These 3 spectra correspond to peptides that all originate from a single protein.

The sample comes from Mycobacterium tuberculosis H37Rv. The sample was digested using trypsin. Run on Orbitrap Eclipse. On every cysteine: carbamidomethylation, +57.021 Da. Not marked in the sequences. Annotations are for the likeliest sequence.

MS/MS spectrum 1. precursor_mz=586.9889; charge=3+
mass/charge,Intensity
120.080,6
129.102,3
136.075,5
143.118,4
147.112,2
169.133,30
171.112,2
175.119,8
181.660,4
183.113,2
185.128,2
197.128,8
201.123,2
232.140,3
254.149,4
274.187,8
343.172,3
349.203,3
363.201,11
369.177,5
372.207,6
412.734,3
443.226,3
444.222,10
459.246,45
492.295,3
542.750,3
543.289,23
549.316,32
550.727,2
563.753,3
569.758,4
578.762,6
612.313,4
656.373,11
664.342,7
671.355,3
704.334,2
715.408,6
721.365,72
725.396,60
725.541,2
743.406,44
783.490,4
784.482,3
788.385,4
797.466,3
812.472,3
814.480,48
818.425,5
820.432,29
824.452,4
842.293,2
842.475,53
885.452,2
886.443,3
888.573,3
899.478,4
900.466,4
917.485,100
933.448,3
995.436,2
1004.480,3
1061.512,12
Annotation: imm(F) (120.080), int. VP-CO (169.133), y1 (175.119), int. LS-H2O (183.113), int. VP (197.128), int. LS (201.123), y2 (232.140), int. PVG (254.149), b7-H2O 2+ (363.201), int. PVGD (369.177), b7 2+ (372.207), b8-H2O 2+ (412.734), b4 (444.222), y9 2+ (459.246), y4 (492.295), b5 (543.289), y5 (549.316), b6 (656.373), y6 (664.342), y7-NH3 (704.334), a7 (715.408), y7 (721.365), b7-H2O (725.396), b7 (743.406), a8 (814.480), y8 (820.432), b8 (842.475), y9-H2O (899.478), y9-NH3 (900.466), y9 (917.485)
Peptide: RTGEVLSVPVGDGFLGR
Confidence in the match: 0.99
Likely also present: IGADFYFSVR (2+, m/z 587.80): b2 (171.112), y2 (274.187), y5 (671.355), y6 (818.425), y7 (933.448), y8 (1004.480), y9 (1061.512)

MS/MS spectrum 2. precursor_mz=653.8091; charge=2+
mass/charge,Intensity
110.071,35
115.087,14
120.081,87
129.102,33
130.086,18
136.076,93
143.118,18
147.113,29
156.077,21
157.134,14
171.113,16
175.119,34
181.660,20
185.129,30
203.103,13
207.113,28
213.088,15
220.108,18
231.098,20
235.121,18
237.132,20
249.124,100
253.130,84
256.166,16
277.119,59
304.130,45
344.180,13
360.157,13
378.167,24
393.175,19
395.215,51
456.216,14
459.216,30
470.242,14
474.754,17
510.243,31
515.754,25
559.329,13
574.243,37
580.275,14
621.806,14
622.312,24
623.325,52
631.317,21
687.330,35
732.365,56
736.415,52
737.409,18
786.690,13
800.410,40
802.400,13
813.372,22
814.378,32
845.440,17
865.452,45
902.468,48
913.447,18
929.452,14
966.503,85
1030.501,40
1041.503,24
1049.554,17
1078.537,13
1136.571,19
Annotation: imm(H) (110.071), imm(F) (120.081), y1 (175.119), a2 (249.124), b2 (277.119), int. TEL (344.180), b3-H2O (360.157), b3 (378.167), y3-CH4SO (395.215), y3 (459.216), y4-CH4SO (510.243), y8 2+ (515.754), y4 (574.243), y9 2+ (580.275), y5-CH4SO (623.325), y5 (687.330), y6-CH4SO (736.415), y6 (800.410), y7-CH4SO (865.452), y7 (929.452), y8-CH4SO (966.503), y8 (1030.501)
Peptide: FETELLDHM(ox)R
Confidence in the match: 0.99

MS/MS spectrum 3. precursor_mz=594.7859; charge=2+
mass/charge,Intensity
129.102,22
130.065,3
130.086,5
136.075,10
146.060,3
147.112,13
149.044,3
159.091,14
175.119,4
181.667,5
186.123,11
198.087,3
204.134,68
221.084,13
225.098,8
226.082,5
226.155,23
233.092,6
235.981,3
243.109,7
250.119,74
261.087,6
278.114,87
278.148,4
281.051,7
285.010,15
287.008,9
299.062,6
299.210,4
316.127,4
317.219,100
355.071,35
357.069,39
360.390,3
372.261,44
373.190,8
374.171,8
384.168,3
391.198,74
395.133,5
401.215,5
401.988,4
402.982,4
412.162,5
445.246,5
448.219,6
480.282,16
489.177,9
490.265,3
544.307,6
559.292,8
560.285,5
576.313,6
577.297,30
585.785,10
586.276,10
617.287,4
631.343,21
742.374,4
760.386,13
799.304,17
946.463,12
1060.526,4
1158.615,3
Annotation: y1-H2O (129.102), y1-NH3 (130.086), y1 (147.112), imm(W) (159.091), b2-H2O (225.098), b2-NH3 (226.082), b2 (243.109), y3 (372.261), b3-NH3 (412.162), y5 (544.307), prec-H2O 2+ (585.785), prec-NH3 2+ (586.276), y6 (631.343), y7-H2O (742.374), y7 (760.386), b7-H2O (799.304), y8 (946.463)
Peptide: QNWESGDPKK
Confidence in the match: 0.99

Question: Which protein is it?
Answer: ATP synthase subunit alpha (atpA, P9WPU7).

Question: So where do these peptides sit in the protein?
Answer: RTGEVLSVPVGDGFLGR (93-109), QNWESGDPKK (191-200), FETELLDHMR (467-476).

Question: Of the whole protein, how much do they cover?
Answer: 37 of 549 residues; coverage 7%.